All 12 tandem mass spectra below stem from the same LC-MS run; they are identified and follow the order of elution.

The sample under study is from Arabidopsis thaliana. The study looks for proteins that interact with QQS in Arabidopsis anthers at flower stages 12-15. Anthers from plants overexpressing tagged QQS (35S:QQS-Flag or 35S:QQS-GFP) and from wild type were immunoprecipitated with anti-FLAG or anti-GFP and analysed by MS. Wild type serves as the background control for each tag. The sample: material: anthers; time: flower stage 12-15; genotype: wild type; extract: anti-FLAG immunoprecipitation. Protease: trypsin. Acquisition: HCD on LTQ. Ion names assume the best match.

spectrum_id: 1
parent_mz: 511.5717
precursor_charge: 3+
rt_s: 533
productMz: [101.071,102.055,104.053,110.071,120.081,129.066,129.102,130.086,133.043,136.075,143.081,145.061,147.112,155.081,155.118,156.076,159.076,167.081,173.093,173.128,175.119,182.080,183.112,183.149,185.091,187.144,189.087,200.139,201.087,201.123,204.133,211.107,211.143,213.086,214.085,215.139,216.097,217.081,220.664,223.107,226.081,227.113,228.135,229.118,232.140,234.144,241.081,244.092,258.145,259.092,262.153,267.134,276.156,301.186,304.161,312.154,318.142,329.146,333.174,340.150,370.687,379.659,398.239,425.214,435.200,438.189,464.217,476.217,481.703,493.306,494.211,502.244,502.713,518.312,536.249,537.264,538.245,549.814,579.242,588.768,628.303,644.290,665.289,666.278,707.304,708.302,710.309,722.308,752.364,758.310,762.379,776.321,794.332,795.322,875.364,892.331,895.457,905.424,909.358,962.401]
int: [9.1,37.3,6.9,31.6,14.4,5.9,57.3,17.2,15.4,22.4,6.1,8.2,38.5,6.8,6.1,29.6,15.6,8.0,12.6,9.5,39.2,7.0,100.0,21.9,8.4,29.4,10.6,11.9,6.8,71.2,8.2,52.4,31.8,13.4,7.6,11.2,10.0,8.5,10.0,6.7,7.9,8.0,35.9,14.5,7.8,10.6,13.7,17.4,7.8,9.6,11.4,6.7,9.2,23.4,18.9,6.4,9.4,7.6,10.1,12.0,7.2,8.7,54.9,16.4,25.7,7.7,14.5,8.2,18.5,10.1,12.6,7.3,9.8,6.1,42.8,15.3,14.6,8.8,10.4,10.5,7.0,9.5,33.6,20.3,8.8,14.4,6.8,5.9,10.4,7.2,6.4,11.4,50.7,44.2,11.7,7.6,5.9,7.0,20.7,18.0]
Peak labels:
y1 +K: 147.112
y2 +S: 234.144
y5 +HEQ: 628.303
y7 +SC[Carbamidomethyl]: 875.364
y7²⁺: 438.189
y8 +S: 962.401
y8²⁺: 481.703
y9²⁺ +L: 538.245
y10²⁺ +T: 588.768
y12²⁺ +NE: 710.309
b2 +LN: 228.135
y1-H2O: 129.102
y1-NH3: 130.086
y3-NH3²⁺: 173.093
b2-NH3: 211.107
b3-NH3: 340.150
a2: 200.139
Imm-Q: 101.071
Imm-E: 102.055
Imm-H: 110.071
Imm-C(cam): 133.043
Assignment: LNETLSSC[Carbamidomethyl]HEQSK
Confidence in the match: firm, 99%
Precursor mass error: -0.3 ppm; Share of listed intensity explained: 26%

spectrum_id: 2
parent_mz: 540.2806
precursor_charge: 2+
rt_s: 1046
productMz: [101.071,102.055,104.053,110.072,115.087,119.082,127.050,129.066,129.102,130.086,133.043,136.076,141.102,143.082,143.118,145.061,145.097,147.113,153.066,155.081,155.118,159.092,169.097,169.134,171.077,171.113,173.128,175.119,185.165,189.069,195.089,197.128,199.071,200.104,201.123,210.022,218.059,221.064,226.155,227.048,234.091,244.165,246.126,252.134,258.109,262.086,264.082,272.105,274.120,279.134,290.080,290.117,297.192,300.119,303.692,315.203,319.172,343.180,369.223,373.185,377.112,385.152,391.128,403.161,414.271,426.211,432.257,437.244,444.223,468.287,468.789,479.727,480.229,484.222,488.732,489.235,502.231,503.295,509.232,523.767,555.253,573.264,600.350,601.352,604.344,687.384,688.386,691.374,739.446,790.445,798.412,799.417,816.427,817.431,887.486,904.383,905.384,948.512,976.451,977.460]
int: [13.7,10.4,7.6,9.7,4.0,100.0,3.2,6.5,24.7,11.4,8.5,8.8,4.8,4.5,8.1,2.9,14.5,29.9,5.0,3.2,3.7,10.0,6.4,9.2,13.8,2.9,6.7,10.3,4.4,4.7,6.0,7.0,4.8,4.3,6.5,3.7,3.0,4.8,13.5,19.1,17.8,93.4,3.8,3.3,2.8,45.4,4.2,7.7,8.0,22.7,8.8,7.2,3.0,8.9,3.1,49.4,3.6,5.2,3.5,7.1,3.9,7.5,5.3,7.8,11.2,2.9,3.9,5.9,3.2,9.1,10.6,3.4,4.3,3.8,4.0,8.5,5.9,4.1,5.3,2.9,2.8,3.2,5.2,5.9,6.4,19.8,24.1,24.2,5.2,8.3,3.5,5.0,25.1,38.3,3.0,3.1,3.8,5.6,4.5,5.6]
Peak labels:
y1 +R: 175.119
y3 +GS: 319.172
y4 +L: 432.257
y5 +A: 503.295
y6 +T: 604.344
y7 +S: 691.374
y8 +V: 790.445
y10 +GT: 948.512
b2 +MG: 189.069
b3 +T: 290.117
y9-H2O²⁺: 437.244
b3-H2O: 272.105
Imm-M: 104.053
Assignment: MGTVSTALGSR
Confidence in the match: good, 90%
Precursor mass error: +2.4 ppm; Share of listed intensity explained: 9%

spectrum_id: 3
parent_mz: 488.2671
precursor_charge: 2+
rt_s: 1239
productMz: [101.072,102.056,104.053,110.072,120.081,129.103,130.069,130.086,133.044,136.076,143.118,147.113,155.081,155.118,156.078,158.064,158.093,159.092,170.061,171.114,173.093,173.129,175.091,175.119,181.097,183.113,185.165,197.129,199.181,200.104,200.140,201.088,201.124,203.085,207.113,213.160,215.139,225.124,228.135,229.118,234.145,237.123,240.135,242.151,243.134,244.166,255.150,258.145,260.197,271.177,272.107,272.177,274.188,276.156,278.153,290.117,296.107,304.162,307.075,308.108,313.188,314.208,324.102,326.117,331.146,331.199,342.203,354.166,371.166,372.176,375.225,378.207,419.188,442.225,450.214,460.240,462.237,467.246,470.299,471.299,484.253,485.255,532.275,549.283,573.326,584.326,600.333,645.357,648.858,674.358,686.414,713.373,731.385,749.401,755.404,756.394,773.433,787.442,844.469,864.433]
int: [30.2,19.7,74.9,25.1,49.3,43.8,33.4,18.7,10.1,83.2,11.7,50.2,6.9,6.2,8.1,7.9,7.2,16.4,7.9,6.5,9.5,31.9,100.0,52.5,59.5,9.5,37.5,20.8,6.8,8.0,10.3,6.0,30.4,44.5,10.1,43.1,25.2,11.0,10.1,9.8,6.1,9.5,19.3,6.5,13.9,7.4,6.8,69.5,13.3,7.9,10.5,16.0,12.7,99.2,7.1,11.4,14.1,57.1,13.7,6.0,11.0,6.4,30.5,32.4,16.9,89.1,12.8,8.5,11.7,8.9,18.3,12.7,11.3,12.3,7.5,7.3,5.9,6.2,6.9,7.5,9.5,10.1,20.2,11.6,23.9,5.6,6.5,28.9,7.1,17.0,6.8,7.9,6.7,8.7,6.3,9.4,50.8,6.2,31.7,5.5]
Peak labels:
y1 +K: 147.113
y2 +S: 234.145
y3 +P: 331.199
y4 +E: 460.240
y5 +L: 573.326
y6 +I: 686.414
y7 +S: 773.433
y8 +A: 844.469
b2 +MA: 203.085
b3 +S: 290.117
y1-H2O: 129.103
y1-NH3: 130.086
y3-H2O: 313.188
y4-H2O: 442.225
b3-H2O: 272.107
a2: 175.091
int(SIL): 314.208
Imm-E: 102.056
Imm-M: 104.053
Assignment: MASILEPSK
Confidence in the match: good, 90%
Precursor mass error: +9.2 ppm; Share of listed intensity explained: 30%

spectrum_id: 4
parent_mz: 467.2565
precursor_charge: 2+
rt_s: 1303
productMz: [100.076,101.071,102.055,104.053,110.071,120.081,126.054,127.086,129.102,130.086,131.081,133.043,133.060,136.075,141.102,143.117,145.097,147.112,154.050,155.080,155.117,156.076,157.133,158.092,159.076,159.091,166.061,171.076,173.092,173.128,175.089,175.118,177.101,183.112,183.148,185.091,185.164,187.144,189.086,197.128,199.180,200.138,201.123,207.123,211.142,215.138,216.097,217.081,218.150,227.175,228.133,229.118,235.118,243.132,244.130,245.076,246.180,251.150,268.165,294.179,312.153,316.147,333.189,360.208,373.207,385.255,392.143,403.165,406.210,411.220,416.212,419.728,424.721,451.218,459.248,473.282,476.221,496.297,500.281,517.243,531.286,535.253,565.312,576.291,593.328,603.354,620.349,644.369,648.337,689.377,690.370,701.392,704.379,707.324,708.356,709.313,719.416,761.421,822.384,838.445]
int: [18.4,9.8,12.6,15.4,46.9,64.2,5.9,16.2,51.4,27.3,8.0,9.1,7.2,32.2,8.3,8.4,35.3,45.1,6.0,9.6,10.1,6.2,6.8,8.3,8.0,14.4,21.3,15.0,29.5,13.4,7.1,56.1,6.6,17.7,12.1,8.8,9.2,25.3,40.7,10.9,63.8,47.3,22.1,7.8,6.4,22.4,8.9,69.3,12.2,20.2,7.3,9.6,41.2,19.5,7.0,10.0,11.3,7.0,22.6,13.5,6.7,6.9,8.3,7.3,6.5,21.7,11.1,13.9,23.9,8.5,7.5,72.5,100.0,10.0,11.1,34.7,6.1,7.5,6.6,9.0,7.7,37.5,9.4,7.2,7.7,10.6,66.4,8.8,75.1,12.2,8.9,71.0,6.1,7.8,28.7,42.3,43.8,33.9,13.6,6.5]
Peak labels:
y1 +K: 147.112
y2 +V: 246.180
y3 +C[Carbamidomethyl]: 406.210
y4 +E: 535.253
y5 +L: 648.337
y6 +I: 761.421
b2 +AT: 173.092
y1-H2O: 129.102
y1-NH3: 130.086
y4-H2O: 517.243
b2-H2O: 155.080
b3-H2O: 268.165
a2: 145.097
Imm-E: 102.055
Imm-C(cam): 133.043
Assignment: ATILEC[Carbamidomethyl]VK
Confidence in the match: firm, 99%
Precursor mass error: -1.8 ppm; Share of listed intensity explained: 21%

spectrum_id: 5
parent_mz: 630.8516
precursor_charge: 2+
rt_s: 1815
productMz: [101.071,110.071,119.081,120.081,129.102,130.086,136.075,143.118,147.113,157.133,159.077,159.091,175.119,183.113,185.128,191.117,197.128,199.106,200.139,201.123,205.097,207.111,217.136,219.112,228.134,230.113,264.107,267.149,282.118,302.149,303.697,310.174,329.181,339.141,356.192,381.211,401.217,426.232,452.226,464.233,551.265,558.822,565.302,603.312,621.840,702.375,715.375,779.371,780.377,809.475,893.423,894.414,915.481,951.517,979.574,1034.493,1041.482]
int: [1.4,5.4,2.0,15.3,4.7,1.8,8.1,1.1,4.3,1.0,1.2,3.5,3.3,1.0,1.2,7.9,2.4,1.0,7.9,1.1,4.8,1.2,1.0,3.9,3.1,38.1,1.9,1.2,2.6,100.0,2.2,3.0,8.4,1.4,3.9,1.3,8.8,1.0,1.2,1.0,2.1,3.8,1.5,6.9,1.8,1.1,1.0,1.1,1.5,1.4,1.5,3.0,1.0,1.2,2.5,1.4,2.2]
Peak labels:
y1 +K: 147.113
y2 +Y: 310.174
y3 +A: 381.211
y7: 809.475
y9 +GL: 979.574
y10²⁺ +H: 558.822
b3 +SGH: 282.118
b4 +G: 339.141
b5 +L: 452.226
b6 +L: 565.302
b10: 951.517
y1-H2O: 129.102
y1-NH3: 130.086
b3-H2O: 264.107
precursor-H2O²⁺: 621.840
Imm-H: 110.071
Imm-Y: 136.075
Assignment: SGHGLLTTLAYK
Confidence in the match: good, 90%
Precursor mass error: +1.0 ppm; Share of listed intensity explained: 16%

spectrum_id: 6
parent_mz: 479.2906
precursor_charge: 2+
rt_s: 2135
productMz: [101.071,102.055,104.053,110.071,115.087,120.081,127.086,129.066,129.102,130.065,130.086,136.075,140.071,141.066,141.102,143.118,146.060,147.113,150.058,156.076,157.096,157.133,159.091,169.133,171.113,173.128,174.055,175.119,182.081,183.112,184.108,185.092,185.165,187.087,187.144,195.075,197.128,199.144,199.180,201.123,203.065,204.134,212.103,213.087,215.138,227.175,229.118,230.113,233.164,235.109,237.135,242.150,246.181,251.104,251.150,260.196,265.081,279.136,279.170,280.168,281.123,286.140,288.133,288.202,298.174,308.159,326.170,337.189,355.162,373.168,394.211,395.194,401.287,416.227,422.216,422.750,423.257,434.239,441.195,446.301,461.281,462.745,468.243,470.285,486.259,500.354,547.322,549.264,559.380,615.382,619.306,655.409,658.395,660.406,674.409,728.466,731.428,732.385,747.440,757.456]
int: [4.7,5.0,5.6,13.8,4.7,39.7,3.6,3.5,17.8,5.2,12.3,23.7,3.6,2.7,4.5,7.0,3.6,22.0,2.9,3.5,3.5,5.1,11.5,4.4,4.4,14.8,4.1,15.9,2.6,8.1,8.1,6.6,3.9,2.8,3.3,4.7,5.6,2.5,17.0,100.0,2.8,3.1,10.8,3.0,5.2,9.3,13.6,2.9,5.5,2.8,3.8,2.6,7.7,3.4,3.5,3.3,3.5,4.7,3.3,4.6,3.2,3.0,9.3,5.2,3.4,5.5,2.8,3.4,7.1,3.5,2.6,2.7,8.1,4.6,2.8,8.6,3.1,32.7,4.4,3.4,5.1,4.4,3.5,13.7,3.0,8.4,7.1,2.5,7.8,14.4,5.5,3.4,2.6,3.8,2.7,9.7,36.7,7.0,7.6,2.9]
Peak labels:
y1 +R: 175.119
y2 +L: 288.202
y3 +L: 401.287
y4 +V: 500.354
y5 +D: 615.382
y6 +L: 728.466
b2 +QT: 230.113
b2-H2O: 212.103
b2-NH3: 213.087
b3-NH3: 326.170
b4-NH3: 441.195
a1: 101.071
precursor-H2O²⁺: 470.285
Assignment: QTLDVLLR
Confidence in the match: good, 90%
Precursor mass error: +1.2 ppm; Share of listed intensity explained: 13%

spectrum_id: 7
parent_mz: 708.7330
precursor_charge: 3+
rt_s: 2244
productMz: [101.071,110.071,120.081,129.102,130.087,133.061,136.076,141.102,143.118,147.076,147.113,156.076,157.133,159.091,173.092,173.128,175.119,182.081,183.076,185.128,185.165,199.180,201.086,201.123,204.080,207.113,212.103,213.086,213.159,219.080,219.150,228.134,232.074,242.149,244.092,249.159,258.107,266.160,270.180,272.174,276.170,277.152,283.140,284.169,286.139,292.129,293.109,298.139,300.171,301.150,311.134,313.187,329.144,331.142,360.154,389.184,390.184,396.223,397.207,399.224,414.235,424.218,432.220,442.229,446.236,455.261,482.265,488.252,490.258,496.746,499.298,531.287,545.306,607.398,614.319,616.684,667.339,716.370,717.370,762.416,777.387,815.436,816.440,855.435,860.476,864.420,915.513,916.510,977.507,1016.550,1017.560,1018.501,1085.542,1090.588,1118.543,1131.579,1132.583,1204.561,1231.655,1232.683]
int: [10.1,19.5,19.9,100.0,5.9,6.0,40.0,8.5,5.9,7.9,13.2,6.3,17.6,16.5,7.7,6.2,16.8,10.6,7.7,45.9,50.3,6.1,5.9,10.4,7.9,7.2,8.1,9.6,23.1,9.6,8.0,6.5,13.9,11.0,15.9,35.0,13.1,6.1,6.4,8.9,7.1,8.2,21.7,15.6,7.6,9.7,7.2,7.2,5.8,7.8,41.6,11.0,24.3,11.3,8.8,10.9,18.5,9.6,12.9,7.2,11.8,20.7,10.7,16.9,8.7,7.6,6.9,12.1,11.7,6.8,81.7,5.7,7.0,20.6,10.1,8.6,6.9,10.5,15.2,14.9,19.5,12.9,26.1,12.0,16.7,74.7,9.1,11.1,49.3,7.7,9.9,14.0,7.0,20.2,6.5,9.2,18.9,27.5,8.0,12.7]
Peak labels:
y1 +K: 147.113
y2 +H: 284.169
y5 +PLL: 607.398
y11: 1232.683
y15²⁺: 860.476
y16³⁺ +K: 616.684
b2 +YI: 277.152
y1-H2O: 129.102
y1-NH3: 130.087
y2-H2O: 266.160
y7-H2O²⁺: 396.223
y16-H2O²⁺: 915.513
a2: 249.159
Imm-Q: 101.071
Imm-H: 110.071
Imm-F: 120.081
Imm-Y: 136.076
Assignment: YIKPDFKPQVVSDPLLHK
Confidence in the match: good, 90%
Precursor mass error: -0.3 ppm; Share of listed intensity explained: 23%
Probable second peptide in the scan: IAVDTVVNAVGAER [z=2] - y1 175.119, b2 185.128, b4 399.224, y4 432.220, y5 531.287, y7 716.370, y8 815.436

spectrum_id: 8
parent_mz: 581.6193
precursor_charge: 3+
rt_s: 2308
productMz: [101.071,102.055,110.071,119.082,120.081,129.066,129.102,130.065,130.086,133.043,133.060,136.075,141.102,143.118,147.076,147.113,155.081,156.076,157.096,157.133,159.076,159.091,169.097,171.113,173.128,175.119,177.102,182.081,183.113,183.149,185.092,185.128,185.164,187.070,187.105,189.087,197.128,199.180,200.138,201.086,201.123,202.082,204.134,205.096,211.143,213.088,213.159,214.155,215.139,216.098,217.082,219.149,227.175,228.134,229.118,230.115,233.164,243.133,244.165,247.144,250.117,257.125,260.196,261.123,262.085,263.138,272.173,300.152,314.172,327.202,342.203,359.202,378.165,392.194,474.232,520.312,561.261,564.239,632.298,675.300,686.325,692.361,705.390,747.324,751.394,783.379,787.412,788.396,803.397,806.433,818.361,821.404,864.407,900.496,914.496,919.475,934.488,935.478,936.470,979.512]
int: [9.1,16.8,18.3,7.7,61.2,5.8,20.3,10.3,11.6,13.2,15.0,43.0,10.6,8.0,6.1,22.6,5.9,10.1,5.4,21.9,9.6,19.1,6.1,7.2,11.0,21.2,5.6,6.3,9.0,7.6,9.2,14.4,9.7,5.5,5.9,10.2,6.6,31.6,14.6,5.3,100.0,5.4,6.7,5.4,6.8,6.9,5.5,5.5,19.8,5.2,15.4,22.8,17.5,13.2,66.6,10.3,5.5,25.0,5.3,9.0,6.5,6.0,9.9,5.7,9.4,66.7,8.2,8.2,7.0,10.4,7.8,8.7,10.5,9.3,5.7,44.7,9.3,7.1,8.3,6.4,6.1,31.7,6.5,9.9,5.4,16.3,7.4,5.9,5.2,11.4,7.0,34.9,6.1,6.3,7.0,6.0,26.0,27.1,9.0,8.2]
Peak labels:
y1 +R: 175.119
y2 +P: 272.173
y3 +S: 359.202
y4 +D: 474.232
y5 +S: 561.261
y6 +A: 632.298
y7 +D: 747.324
y8 +A: 818.361
b2 +NL: 228.134
b3 +V: 327.202
b10-NH3: 979.512
a2: 200.138
Imm-E: 102.055
Assignment: NLVLAGDIEADASDSPR
Confidence in the match: good, 90%
Precursor mass error: -7.0 ppm; Share of listed intensity explained: 10%

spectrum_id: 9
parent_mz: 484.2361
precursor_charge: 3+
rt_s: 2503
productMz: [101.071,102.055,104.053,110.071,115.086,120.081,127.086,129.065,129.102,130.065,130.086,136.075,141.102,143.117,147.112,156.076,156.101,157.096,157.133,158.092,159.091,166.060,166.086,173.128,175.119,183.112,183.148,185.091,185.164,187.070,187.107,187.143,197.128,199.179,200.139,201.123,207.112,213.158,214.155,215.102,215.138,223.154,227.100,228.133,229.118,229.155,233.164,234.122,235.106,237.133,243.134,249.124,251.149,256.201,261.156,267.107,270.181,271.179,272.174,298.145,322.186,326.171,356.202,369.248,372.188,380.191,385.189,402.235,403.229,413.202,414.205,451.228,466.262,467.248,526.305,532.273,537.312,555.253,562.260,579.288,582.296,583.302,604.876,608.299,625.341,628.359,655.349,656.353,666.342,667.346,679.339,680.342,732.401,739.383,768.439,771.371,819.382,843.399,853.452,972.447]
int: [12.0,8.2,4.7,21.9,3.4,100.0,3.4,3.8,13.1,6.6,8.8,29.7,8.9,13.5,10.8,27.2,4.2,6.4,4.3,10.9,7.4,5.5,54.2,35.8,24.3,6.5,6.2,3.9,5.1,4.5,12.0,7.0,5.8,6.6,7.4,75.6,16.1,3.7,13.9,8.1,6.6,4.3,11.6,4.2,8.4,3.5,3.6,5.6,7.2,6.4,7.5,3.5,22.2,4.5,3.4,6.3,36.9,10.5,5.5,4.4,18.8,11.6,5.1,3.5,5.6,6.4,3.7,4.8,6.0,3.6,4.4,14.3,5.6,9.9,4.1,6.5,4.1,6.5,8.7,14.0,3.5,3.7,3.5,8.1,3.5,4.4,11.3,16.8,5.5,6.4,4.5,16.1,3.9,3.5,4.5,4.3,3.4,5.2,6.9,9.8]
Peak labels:
y1 +R: 175.119
y2 +F: 322.186
y3 +E: 451.228
y4 +Q: 579.288
y5 +T: 680.342
y6 +Y: 843.399
y7 +E: 972.447
y8²⁺ +H: 555.253
b2 +DI: 229.118
b5 +LHE: 608.299
b6 +Y: 771.371
y1-NH3: 158.092
y4-NH3: 562.260
y6-H2O²⁺: 413.202
a2: 201.123
int(LHE): 380.191
Imm-Q: 101.071
Imm-E: 102.055
Imm-H: 110.071
Imm-F: 120.081
Imm-Y: 136.075
Assignment: DILHEYTQEFR
Confidence in the match: firm, 99%
Precursor mass error: -1.6 ppm; Share of listed intensity explained: 39%
Probable second peptide in the scan: RAQLGEIFELDR [z=3] - b3 356.202, y3 403.229, y4 532.273, b6 655.349, y5 679.339, b7 768.439

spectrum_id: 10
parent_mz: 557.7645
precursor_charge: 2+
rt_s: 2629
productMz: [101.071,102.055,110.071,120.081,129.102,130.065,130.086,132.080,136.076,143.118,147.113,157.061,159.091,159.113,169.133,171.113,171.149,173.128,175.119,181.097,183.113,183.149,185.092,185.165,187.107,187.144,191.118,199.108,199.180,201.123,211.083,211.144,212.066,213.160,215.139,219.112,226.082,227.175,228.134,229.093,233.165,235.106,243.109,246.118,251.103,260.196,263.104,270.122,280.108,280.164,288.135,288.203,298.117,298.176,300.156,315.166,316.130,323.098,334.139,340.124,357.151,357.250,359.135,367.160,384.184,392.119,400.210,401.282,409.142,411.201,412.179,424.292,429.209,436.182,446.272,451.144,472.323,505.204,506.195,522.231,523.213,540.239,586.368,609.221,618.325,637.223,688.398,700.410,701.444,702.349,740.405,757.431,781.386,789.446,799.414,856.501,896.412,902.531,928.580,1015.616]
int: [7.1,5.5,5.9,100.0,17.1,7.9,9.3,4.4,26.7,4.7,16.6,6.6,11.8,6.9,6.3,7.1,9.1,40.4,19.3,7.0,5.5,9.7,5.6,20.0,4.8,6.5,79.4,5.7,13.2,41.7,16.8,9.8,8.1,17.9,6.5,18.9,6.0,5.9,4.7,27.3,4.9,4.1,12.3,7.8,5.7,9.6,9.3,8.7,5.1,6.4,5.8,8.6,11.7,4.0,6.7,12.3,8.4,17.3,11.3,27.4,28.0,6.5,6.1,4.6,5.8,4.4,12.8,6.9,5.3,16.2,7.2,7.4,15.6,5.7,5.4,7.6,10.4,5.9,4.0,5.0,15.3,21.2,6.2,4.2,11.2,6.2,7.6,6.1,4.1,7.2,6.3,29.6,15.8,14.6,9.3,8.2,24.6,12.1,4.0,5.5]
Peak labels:
y1 +K: 147.113
y2 +I: 260.196
y3 +W: 446.272
y5 +GD: 618.325
y6 +Y: 781.386
y7 +D: 896.412
b2 +AF: 219.112
b3 +D: 334.139
y1-H2O: 129.102
y1-NH3: 130.086
b3-H2O: 316.130
a2: 191.118
int(GDW): 359.135
int(DYGD): 451.144
Imm-F: 120.081
Imm-Y: 136.076
Imm-W: 159.091
Assignment: AFDYGDWIK
Confidence in the match: firm, 99%
Precursor mass error: +1.2 ppm; Share of listed intensity explained: 31%
Probable second peptide in the scan: VLITTDLLAR [z=2] - y1 175.119, b2 213.160, y4 472.323, y6 688.398, y7 789.446, y8 902.531, y9 1015.616

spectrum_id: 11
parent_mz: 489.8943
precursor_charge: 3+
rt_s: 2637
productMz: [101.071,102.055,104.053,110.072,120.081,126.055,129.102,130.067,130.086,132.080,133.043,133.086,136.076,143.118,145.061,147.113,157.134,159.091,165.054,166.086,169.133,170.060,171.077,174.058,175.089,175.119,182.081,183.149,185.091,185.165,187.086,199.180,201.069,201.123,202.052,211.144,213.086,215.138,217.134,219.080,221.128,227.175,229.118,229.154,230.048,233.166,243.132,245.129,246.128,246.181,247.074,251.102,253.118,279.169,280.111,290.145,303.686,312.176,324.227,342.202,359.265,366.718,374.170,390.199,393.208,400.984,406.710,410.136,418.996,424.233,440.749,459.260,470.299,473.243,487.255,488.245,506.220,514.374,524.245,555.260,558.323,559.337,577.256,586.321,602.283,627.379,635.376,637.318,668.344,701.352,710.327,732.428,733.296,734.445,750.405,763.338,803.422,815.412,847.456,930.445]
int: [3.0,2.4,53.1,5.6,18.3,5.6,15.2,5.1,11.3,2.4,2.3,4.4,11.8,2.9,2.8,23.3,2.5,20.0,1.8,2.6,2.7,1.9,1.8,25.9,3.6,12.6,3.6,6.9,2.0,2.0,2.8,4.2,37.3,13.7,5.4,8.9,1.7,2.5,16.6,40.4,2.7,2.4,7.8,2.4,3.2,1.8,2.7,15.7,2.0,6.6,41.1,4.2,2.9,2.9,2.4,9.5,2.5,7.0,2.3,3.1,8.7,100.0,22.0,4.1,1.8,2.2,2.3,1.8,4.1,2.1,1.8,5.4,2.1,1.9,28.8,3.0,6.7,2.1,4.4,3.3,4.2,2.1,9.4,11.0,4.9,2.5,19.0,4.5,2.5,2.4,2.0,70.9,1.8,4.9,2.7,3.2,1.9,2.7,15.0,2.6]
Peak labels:
y1 +R: 175.119
y2 +D: 290.145
y4 +TD: 506.220
y5 +A: 577.256
y6 +W: 763.338
a1: 133.043
a2: 280.111
Imm-F: 120.081
Imm-W: 159.091
Assignment: C[Carbamidomethyl]FVGGLAWATDDR
Confidence in the match: good, 90%
Precursor mass error: -0.1 ppm; Share of listed intensity explained: 9%
Probable second peptide in the scan: MDYMDFIQDHR [z=3] - b2 247.074, y2 312.176, b3 410.136, y4 555.260, y5 668.344, y6 815.412, y7 930.445

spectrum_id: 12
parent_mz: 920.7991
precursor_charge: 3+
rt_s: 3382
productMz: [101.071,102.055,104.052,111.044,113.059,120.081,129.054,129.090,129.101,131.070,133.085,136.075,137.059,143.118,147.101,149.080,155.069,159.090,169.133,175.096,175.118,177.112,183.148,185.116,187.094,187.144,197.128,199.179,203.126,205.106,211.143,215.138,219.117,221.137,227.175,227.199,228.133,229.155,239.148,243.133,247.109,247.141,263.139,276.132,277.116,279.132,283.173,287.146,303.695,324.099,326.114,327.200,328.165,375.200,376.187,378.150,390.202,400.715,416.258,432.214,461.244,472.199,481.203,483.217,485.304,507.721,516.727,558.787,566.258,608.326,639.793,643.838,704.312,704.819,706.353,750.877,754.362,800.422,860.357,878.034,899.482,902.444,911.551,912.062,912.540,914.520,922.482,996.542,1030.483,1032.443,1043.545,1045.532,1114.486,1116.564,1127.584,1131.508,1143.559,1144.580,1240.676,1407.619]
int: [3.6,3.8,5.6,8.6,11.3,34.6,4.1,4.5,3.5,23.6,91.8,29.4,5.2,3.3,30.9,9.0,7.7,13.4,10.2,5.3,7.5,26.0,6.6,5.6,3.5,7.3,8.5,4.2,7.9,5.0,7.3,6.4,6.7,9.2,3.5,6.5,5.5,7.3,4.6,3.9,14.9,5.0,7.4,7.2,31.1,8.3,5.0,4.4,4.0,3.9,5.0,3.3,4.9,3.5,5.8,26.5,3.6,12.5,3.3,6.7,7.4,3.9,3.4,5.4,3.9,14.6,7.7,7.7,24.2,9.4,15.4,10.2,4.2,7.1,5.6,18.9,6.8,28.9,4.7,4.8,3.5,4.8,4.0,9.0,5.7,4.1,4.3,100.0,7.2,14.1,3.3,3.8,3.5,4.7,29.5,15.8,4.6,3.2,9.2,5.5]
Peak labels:
y1 +R: 175.118
y4 +TGQ: 461.244
y7 +PLE: 800.422
y7²⁺: 400.715
y8 +V: 899.482
y9 +P: 996.542
y10 +M: 1127.584
y11 +I: 1240.676
b2 +M[Oxidation]V: 247.109
b3 +M: 378.150
b8: 860.357
b10 +TA: 1032.443
b11 +V: 1131.508
b13 +FE: 1407.619
b11-NH3: 1114.486
a2: 219.117
int(VMP): 328.165
int(VFE): 376.187
int(FEL): 390.202
int(PGDNV): 483.217
Imm-Q: 101.071
Imm-E: 102.055
Imm-M: 104.052
Imm-F: 120.081
Assignment: M[Oxidation]VMPGDNVTAVFELIMPVPLETGQR
Confidence in the match: good, 95%
Precursor mass error: +2.1 ppm; Share of listed intensity explained: 34%